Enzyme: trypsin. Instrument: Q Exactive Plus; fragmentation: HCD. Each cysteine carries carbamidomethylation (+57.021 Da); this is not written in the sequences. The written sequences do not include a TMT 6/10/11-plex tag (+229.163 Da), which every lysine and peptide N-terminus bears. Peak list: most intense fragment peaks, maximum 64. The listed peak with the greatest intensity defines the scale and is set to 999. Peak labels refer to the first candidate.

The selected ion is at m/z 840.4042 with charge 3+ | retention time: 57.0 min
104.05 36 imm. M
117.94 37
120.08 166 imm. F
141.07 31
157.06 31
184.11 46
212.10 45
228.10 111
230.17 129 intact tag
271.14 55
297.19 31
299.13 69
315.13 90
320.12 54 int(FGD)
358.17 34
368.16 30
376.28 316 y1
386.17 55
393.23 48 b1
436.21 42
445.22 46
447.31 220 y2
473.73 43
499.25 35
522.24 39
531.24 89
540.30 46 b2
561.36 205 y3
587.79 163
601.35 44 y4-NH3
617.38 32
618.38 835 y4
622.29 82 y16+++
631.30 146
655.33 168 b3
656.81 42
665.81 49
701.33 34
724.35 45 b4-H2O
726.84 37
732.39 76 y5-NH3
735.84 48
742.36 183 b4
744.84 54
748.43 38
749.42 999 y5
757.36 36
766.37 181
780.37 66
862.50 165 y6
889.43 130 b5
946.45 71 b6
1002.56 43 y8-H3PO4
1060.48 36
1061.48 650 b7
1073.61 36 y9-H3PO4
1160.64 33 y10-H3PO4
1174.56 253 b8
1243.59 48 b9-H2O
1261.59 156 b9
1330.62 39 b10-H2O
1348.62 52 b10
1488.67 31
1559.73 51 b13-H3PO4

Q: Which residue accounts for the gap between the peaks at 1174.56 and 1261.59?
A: For a gap of 87.03, the match is serine (S), with residue mass 87.03.

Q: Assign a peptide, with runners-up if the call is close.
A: YFDSFGDLSSAS(ph)AIMGNAK (confidence 85%); alternatively YFDSFGDLSS(ph)ASAIMGNAK (confidence 10%)
The peaks do not settle the modification site.